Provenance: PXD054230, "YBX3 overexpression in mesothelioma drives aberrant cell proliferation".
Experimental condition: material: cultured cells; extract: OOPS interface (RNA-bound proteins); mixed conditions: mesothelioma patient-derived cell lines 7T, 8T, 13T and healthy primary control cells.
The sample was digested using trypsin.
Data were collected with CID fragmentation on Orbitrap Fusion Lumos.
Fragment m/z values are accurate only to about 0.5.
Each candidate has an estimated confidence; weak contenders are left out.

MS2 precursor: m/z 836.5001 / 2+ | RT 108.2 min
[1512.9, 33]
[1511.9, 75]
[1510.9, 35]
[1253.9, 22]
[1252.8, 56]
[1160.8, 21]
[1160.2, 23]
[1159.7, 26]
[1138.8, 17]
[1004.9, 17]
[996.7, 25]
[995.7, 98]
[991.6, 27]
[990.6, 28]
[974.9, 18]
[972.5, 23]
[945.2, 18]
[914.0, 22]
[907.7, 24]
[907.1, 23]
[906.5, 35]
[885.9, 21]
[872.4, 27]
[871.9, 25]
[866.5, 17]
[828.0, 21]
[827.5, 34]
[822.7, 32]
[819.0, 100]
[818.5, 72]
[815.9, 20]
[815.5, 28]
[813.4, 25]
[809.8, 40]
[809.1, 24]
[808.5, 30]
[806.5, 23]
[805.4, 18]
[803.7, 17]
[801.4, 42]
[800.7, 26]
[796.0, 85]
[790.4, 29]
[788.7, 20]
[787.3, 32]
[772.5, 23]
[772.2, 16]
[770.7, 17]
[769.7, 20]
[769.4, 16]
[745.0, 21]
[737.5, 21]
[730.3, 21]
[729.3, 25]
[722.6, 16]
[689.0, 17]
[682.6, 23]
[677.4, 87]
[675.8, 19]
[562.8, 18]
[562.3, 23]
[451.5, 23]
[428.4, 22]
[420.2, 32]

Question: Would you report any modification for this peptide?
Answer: Yes. Modification entry: a TMTpro tag on the N-terminus.

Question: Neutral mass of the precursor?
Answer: The calculation (m/z − 1.00728) × 2 returns 1670.986 Da.

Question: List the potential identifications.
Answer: (tmtpro)-DAADLLSPLALLR, probability 0.98

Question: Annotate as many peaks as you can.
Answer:
b1: 420.2
b3: 562.3
b4: 677.4
y6: 682.6
y7: 769.4
b5-H2O: 772.5
b5: 790.4
p-H2O^2+: 827.5
b7-H2O: 972.5
b7: 990.6
y9: 995.7
y9 iso1: 996.7
y12: 1252.8
y12 iso1: 1253.9